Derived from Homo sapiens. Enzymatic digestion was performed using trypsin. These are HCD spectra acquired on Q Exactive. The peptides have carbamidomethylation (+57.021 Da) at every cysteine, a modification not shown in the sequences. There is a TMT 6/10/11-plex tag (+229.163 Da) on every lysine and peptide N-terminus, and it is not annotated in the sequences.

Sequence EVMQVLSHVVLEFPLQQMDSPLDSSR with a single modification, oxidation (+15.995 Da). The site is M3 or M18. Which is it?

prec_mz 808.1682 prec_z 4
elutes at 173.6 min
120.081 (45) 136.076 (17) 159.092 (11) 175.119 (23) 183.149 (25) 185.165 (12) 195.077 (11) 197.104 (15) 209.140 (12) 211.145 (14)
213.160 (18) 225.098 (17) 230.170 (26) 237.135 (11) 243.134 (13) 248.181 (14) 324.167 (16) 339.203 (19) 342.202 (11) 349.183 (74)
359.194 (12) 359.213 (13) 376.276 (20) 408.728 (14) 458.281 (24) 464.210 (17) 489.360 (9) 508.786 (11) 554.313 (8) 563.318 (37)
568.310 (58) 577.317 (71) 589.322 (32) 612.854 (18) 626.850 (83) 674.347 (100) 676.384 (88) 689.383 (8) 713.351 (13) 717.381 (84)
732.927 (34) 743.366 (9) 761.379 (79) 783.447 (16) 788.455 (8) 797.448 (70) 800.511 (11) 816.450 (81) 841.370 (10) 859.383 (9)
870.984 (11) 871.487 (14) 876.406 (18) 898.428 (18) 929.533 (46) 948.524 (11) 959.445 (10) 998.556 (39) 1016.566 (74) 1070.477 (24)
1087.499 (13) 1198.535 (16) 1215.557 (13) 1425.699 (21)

Modification site M18, peptide EVMQVLSHVVLEFPLQQM[Oxidation]DSPLDSSR. Placement on M18 fits b_9++ at 626.850, b_10++ at 676.384 and b_4+ at 717.381; placement on M3 does not.

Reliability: very high
Matched peaks: 120.081 is F immonium | 175.119 is y_1+ | 183.149 is int(PL-CO) | 185.165 is int(VL-CO) | 197.104 is int(SH-CO) | 209.140 is int(HV-CO) | 211.145 is int(PL) | 213.160 is int(VL) | 225.098 is int(SH) | 230.170 is tag ion | 237.135 is int(HV) | 243.134 is int(LE) | 324.167 is int(SHV) | 339.203 is int(PLQ) | 342.202 is int(VLE) | 349.183 is y_3+ | 359.213 is b_1+ | 458.281 is b_2+ | 464.210 is y_4+ | 568.310 is b_8-H2O++ | 577.317 is b_8++ | 589.322 is b_3+ | 626.850 is b_9++ | 674.347 is y_6+ | 676.384 is b_10++ | 689.383 is a_4+ | 717.381 is b_4+ | 732.927 is b_11++ | 743.366 is y_7-H2O+ | 761.379 is y_7+ | 788.455 is a_5+ | 797.448 is b_12++ | 816.450 is b_5+ | 859.383 is y_8-NH3+ | 870.984 is b_13++ | 871.487 is b_13++ isotope | 876.406 is y_8+ | 929.533 is b_6+ | 959.445 is y_9-CH4SO+ | 998.556 is b_7-H2O+ | 1016.566 is b_7+ | 1087.499 is y_10-CH4SO+ | 1215.557 is y_11-CH4SO+ | 1425.699 is y_13-CH4SO+